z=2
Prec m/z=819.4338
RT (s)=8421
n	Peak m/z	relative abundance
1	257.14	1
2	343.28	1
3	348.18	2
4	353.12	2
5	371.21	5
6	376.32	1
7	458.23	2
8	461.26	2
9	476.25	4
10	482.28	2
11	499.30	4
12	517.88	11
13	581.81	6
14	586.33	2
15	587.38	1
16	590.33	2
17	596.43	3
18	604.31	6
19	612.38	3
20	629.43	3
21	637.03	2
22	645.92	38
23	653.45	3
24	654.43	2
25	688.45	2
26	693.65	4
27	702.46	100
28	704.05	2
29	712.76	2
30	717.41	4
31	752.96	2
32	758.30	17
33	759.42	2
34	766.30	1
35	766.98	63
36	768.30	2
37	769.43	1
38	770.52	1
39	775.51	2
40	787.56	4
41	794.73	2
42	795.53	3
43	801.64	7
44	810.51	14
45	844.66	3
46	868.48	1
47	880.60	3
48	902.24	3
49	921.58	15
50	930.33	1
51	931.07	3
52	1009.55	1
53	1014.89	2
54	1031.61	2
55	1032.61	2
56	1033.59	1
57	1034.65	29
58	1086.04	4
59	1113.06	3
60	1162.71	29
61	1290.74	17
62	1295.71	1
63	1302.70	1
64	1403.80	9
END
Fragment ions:
y3 348.18
y4 476.25
y5 604.31
y6 717.41
y7 880.60
b1 343.28
b4 629.43
b5 758.30
b6 921.58
b7 1034.65
b8 1162.71
b9 1290.74
b10 1403.80
b4-17 612.38
precursor-18(2+) 810.51
b5 M+1 759.42
Peptide call: [TMT6plex]-LGTQEYLQQLES
Probability: 99%
Also possible: none
Mass error: +1.2 ppm
Backbone bonds with an ion: 8 of 11
Protein: Enhancer of mRNA-decapping protein 4 (EDC4, Q6P2E9)
Protein positions: 1143-1154
Measured neutral mass: 1636.853 Da
Specificity: one end was not made by the enzyme
Stretches of unproven order: G2-Q4, E11-S12

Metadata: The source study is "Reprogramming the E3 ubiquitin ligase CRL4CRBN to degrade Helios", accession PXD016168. Source organism: Homo sapiens. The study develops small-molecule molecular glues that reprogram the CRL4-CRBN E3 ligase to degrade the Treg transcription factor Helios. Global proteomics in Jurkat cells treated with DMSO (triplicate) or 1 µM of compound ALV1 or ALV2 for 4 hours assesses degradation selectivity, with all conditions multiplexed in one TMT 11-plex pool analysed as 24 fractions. The sample: run type: fraction series; strain: Jurkat; material: cells; health: T-cell acute lymphoblastic leukemia cell line; time: 4 hours; tmt channels: vehicle (DMSO) x3, ALV1 1 µM, ALV2 1 µM; fraction: 23. The digesting enzyme was trypsin. The mass spectrometer used was Orbitrap Fusion Lumos, with CID as the fragmentation method. MS2 resolution: low (0.5 m/z tolerance).